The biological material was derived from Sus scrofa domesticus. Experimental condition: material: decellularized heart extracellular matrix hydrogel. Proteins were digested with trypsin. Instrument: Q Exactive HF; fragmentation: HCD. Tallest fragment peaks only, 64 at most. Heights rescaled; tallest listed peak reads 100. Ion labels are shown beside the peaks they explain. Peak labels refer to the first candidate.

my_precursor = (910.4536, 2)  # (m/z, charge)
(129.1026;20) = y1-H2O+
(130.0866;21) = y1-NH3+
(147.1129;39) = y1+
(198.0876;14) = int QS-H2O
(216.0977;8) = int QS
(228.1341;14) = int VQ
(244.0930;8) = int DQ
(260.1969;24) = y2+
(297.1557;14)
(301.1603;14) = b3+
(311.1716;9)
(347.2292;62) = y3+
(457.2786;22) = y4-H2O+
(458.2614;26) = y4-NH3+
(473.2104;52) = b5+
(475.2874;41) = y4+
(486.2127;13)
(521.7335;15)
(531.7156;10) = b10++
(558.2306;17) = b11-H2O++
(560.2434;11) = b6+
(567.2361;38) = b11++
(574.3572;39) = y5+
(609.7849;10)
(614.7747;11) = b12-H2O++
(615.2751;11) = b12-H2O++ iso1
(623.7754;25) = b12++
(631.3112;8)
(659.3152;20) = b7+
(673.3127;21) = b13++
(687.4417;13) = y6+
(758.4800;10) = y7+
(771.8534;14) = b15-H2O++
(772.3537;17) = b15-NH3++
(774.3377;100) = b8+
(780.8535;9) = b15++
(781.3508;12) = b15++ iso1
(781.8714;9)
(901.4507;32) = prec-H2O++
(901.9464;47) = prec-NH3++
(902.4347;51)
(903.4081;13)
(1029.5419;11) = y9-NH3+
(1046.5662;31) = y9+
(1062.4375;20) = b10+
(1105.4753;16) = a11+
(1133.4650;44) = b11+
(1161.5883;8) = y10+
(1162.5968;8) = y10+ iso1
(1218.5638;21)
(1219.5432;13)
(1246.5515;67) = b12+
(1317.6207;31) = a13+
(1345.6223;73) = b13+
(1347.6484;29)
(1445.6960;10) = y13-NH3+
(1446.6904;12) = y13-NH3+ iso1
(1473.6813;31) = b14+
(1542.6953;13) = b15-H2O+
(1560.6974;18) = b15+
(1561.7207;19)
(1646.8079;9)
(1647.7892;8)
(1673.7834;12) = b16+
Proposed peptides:
1. GSRGDSVDQC(+57.02)ALVQSIK, probability 99%
Modifications: carbamidomethylation on C10; Precursor error: +1.8 ppm; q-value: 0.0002